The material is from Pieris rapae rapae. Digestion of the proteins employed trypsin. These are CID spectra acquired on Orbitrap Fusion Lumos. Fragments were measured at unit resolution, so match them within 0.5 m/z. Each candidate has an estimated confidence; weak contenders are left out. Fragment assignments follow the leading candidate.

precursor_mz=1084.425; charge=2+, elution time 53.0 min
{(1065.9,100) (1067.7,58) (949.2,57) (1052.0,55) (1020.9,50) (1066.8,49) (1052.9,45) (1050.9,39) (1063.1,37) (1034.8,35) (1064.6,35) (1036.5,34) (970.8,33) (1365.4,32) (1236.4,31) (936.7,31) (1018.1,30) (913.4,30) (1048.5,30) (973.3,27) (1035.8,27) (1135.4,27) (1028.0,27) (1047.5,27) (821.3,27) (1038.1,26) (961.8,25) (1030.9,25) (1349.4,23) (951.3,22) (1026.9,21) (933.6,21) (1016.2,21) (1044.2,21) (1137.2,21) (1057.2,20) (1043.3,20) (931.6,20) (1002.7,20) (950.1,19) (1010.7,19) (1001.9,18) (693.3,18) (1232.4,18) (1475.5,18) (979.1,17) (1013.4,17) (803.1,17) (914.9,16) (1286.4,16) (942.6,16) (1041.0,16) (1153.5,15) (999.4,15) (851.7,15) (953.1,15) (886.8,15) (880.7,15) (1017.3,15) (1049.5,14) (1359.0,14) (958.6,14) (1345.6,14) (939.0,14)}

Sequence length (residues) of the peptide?
A total of 17 residues.

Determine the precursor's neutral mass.
From (m/z − 1.00728) × 2 we get 2166.835 Da.

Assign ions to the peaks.
693.3 y5, 821.3 y6 +Q, 949.2 y7 +Q, 1135.4 y8 +W, 1236.4 y9 +T, 1365.4 y10 +E, 913.4 y14^2, 970.8 y15^2 +N, 1028.0 y16^2 +D, 803.1 b7, 1475.5 b12, 1016.2 b9-NH3, 950.1 y7 isotope, 1017.3 b9-NH3 isotope

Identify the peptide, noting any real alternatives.
1. IDNDDDDETWQQDQQM(+15.99)R: 99%

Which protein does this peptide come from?
Uncharacterized protein (A0A220K8L1), residues 93 to 109.

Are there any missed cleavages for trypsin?
The peptide contains none.

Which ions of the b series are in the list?
b7 and b12.